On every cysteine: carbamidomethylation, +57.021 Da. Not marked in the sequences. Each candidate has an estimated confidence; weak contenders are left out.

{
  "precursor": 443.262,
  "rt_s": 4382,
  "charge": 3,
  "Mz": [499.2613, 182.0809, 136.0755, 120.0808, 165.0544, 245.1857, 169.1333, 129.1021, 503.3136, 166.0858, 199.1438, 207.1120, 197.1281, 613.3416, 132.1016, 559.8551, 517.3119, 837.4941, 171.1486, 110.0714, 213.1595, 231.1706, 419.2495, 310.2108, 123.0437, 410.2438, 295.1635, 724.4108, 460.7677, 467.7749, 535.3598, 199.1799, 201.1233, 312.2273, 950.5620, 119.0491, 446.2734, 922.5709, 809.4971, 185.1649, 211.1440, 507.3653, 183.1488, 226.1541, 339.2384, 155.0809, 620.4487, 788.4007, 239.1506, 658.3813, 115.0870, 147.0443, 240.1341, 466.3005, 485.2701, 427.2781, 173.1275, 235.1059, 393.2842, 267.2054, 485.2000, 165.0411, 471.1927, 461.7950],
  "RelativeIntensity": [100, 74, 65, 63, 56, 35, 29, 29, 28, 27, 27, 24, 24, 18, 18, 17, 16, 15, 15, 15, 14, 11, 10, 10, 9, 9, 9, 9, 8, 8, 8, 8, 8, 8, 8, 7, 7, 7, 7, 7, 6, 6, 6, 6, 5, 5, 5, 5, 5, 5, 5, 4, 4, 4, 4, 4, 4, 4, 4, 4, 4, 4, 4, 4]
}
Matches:
1. VRAGDPKLPVLY - 0.99
Backbone bonds with an ion: 6 of 11; Source protein: Acyl-coenzyme A thioesterase 8 (ACOT8, O14734); Protein's organism: Homo sapiens; Residues the ladder does not order: V1-D5, P6-K7
Peak labels:
- 120.08: b_2-NH3^2
- 136.08: imm. Y
- 182.08: y_1
- 239.15: b_2-NH3
- 295.16: y_2
- 310.21: internal LPV
- 339.24: internal PKL
- 410.24: b_8-H2O^2
- 419.25: b_8^2
- 467.77: b_9^2
- 499.26: b_5
- 517.31: b_10^2
- 535.36: internal PKLPV
- 724.41: b_7
- 809.50: a_8
- 837.49: b_8

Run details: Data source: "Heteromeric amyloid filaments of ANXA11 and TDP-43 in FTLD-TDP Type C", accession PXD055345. Biological source: Homo sapiens. Sample details: material: prefrontal cortex, sarkosyl-insoluble filament extract; clinical group: FTLD-TDP type C; extract: sarkosyl-insoluble, chymotrypsin digest; fraction: 2. Proteins were subjected to digestion with chymotrypsin. Mass spectrometer Q Exactive Plus, fragmentation HCD.